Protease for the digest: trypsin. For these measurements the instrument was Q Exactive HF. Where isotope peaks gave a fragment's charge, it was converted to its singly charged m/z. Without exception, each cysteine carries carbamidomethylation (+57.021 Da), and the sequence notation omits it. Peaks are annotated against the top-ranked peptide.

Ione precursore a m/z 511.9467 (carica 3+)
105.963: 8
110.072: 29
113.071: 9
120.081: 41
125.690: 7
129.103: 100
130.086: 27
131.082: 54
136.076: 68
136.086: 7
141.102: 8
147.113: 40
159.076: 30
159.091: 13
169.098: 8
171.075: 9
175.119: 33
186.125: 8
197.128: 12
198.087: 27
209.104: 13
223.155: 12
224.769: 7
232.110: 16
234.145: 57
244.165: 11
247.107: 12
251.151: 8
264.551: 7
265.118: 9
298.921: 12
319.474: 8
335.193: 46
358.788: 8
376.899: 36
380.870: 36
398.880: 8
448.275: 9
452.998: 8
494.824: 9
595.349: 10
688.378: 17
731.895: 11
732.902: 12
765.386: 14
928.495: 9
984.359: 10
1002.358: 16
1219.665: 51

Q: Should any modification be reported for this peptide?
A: No reportable modification.

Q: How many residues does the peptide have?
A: The peptide is 14 residues long.

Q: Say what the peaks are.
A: 147.113 (y1); 234.145 (y2); 335.193 (y3); 448.275 (y4); 595.349 (y5); 1219.665 (y10); 688.378 (y12 2+); 731.895 (y13 2+); 159.076 (b2); 129.103 (y1-H2O); 130.086 (y1-NH3); 198.087 (b3-H2O); 131.082 (a2); 197.128 (internal-VP); 120.081 (immonium F)

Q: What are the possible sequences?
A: ASGVPREEIFLTSK
P(correct): 99%

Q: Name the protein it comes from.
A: NADP-dependent oxidoreductase domain-containing protein (BJF96_g7378, A0A2J8D0Q7), residues 63 to 76.

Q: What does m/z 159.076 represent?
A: m/z 159.076 corresponds to b2, i.e. the first 2 residues (AS), charge 1+.

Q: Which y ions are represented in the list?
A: y1, y2, y3, y4, y5, y10, y12 and y13.